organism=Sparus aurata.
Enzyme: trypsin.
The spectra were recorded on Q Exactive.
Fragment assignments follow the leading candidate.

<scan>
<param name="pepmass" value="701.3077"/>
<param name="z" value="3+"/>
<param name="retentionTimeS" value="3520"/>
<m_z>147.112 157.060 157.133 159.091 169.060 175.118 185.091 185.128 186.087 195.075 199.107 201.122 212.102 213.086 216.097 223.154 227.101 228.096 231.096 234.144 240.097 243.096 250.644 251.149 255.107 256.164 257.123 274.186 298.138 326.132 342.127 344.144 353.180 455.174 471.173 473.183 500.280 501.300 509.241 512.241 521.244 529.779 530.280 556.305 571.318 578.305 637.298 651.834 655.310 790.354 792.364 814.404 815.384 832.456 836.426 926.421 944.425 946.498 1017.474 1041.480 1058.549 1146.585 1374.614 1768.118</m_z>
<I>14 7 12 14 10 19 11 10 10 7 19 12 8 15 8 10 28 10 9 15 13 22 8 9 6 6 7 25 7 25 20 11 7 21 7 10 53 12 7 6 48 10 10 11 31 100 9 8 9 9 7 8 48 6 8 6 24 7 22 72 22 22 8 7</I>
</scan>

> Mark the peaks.
m/z 175.118: y1+
m/z 199.107: internal-TP
m/z 213.086: internal-ET-H2O
m/z 216.097: internal-QS
m/z 227.101: internal-PE
m/z 231.096: internal-ET
m/z 243.096: b2+
m/z 250.644: y4++
m/z 257.123: internal-QQ
m/z 274.186: y2+
m/z 298.138: internal-EAP
m/z 326.132: b3-H2O+
m/z 342.127: internal-PED
m/z 344.144: b3+
m/z 455.174: b4-H2O+
m/z 471.173: internal-PEDE
m/z 473.183: b4+
m/z 500.280: y4+
m/z 512.241: y9-H2O++
m/z 521.244: y9++
m/z 571.318: y5+
m/z 815.384: y7+
m/z 926.421: y8-H2O+
m/z 944.425: y8+
m/z 1041.480: y9+

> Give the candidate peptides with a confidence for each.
{"(ac)-AETEQQSGSTPEDEAPEVR": "confident"}

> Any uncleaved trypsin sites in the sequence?
None present.

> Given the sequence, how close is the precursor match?
That is an error of -3.4 ppm, since the calculated m/z is 701.3101.